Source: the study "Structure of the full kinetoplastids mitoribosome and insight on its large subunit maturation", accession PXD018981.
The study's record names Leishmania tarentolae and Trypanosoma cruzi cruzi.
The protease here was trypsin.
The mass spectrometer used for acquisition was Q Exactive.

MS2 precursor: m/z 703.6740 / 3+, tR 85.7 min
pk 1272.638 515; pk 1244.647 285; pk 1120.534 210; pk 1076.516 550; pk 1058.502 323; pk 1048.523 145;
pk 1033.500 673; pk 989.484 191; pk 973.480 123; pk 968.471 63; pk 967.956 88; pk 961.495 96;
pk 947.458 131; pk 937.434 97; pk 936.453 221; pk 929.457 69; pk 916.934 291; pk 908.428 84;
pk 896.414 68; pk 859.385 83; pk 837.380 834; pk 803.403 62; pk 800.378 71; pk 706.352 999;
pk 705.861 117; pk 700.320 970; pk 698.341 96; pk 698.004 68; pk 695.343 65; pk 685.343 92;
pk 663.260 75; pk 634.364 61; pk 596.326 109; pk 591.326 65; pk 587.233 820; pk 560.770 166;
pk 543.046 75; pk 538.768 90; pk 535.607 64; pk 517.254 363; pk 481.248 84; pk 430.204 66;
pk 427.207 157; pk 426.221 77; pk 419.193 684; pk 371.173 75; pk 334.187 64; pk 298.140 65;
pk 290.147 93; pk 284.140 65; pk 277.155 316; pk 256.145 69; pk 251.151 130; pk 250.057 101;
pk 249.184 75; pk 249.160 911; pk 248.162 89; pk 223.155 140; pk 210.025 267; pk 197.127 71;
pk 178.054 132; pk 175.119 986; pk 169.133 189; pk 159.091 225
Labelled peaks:
m/z 706.35: b6
m/z 175.12: y1
m/z 700.32: y5
m/z 249.16: a2
m/z 837.38: y6
m/z 587.23: y4
m/z 419.19: y6++
m/z 1033.50: y8
m/z 1076.52: b9
m/z 1272.64: b11
m/z 517.25: y8++
m/z 1058.50: b9-H2O
m/z 277.16: b2
m/z 916.93: y15++
m/z 1244.65: a11
m/z 159.09: W immonium
m/z 936.45: y7
m/z 1120.53: y9
m/z 989.48: b8
m/z 169.13: internal PV-CO
m/z 560.77: y9++
m/z 427.21: y3
m/z 1048.52: a9
m/z 223.16: internal HI-CO
m/z 251.15: internal HI
m/z 973.48: y16++
m/z 698.34: precursor-NH3+++ M+1
m/z 961.50: a8
m/z 290.15: y2
m/z 538.77: b9++
m/z 967.96: b16++
m/z 908.43: y15-NH3++
m/z 371.17: internal PWS
m/z 197.13: internal PV
m/z 256.15: internal PW-CO
m/z 698.00: precursor-NH3+++
m/z 430.20: internal ASRD
m/z 591.33: b5
m/z 284.14: internal PW
m/z 334.19: internal PVH
m/z 803.40: b7
ID: YLASRDPWSPVHIC(+57.02)HDR
Match probability: 0.99
Molecular formula: C93H137N29O26S | Theoretical neutral mass: 2108.0010 Da | Precursor mass error: -0.4 ppm | Intensity explained: 86% | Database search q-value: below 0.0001 | Protein's organism: Leishmania tarentolae | Precursor neutral mass: 2108.000 Da